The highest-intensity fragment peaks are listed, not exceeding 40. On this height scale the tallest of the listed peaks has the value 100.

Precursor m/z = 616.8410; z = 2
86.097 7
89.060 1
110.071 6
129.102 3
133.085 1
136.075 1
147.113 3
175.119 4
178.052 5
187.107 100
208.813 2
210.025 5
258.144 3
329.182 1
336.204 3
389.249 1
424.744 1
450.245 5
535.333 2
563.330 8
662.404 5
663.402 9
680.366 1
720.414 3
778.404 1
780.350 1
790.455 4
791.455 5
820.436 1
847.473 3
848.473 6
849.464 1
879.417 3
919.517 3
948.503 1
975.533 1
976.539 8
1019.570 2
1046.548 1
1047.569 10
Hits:
* VVHNLVGAGAGAPA	firm
PTMs: none
Calculated monoisotopic mass: 1231.6673 Da
Precursor error: +0.1 ppm
Cleavages seen: 8 of 13
Source protein: Antibiotic biosynthesis monooxygenase (RAM_27675, A0A9R0P0G7)
Residues: 97-110
Organism: Amycolatopsis mediterranei
Measured neutral mass: 1231.667 Da
Stretches of unproven order: V1-H3, G7-A8, A10-G11, P13-A14
Peak labels: 187.107 = y2+ | 258.144 = y3+ | 336.204 = b3+ | 450.245 = b4+ | 563.330 = b5+ | 662.404 = b6+ | 790.455 = b8+ | 847.473 = b9+ | 975.533 = b11+ | 535.333 = a5+ | 86.097 = L/I immonium | 110.071 = H immonium

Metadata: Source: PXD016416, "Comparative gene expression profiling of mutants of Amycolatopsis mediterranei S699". The sample analysed here came from Amycolatopsis mediterranei S699. Sample conditions: material: cells. Cleavage enzyme: trypsin. The spectra were recorded on Q Exactive.